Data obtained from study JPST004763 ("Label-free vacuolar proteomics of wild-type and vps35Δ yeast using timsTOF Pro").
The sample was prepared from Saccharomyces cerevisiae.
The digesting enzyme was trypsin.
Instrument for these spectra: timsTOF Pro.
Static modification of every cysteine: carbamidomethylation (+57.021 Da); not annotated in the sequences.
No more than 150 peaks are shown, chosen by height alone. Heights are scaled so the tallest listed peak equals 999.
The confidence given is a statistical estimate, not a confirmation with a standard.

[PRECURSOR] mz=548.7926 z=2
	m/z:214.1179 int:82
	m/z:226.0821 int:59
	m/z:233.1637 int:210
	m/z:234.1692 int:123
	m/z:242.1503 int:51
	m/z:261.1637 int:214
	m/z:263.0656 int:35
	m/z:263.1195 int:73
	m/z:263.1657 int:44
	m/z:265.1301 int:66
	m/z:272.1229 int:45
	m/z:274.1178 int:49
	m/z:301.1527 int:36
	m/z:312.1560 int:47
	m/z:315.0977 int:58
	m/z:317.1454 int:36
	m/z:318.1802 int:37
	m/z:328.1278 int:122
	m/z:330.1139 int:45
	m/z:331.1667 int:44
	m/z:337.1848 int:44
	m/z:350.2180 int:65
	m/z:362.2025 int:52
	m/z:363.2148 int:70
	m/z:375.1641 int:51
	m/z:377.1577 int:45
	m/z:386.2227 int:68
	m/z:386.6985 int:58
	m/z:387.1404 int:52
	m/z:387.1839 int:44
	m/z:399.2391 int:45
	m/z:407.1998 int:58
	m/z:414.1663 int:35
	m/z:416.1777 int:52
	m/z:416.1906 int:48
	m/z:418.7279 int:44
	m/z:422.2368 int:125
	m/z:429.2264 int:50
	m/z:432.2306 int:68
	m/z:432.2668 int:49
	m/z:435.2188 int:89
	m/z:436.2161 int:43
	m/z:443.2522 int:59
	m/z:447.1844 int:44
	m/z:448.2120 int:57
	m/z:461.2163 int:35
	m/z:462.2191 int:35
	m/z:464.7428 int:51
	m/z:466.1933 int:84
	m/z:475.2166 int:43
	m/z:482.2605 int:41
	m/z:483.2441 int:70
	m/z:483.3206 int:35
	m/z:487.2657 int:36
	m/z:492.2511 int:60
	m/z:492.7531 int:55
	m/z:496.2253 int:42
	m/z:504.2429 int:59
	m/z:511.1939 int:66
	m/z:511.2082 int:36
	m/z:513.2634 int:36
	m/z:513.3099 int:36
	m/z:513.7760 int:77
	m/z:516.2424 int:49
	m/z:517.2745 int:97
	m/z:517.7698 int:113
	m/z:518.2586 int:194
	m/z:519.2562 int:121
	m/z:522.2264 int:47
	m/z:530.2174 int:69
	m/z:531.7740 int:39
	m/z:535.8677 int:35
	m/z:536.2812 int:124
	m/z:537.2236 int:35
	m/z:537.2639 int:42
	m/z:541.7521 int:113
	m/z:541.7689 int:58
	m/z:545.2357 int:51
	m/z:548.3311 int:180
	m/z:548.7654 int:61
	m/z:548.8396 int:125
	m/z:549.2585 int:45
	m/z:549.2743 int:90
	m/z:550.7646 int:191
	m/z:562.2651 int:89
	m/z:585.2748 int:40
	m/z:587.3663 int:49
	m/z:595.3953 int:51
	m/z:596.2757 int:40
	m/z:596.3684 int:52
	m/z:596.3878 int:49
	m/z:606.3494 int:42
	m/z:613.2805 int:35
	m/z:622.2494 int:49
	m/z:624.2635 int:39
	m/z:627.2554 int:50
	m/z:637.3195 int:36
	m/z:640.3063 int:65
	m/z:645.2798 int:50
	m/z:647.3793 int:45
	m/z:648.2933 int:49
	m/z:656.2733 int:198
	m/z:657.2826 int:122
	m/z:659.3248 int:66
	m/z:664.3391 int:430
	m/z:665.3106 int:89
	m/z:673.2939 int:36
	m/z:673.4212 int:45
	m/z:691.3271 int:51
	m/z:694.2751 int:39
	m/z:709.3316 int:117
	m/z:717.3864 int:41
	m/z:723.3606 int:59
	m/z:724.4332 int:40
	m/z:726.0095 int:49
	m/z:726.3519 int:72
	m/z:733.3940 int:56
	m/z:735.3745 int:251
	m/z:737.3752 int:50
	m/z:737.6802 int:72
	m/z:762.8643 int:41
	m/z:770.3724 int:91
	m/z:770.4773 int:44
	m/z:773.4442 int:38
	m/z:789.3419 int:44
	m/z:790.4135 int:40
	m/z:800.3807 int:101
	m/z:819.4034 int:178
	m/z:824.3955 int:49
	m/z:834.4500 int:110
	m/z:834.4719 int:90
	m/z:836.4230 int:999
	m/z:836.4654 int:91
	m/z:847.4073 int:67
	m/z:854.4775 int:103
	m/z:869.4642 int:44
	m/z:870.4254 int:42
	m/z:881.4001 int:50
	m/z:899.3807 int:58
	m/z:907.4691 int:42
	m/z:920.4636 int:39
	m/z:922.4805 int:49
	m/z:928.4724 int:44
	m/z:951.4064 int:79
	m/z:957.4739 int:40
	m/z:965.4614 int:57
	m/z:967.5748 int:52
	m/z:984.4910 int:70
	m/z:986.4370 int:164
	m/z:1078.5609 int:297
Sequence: LFTAQNFQK [confident, 99%]
Calculated monoisotopic mass: 1095.5713 Da
Matched intensity: 24%
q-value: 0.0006
Protein: Transcription factor tau 138 kDa subunit (TFC3, P34111)
Protein positions: 406-414
Species: Saccharomyces cerevisiae
Residues whose order the peaks leave open: F7-K9
Assigned peaks:
y3	422.2368
y4	536.2812
y5	664.3391
y6	735.3745
y7	836.4230
y8++	492.2511
b2	261.1637
b3	362.2025
y7-NH3	819.4034
y8-H2O++	483.2441
a2	233.1637
AQNF internal	461.2163
y8++ iso1	492.7531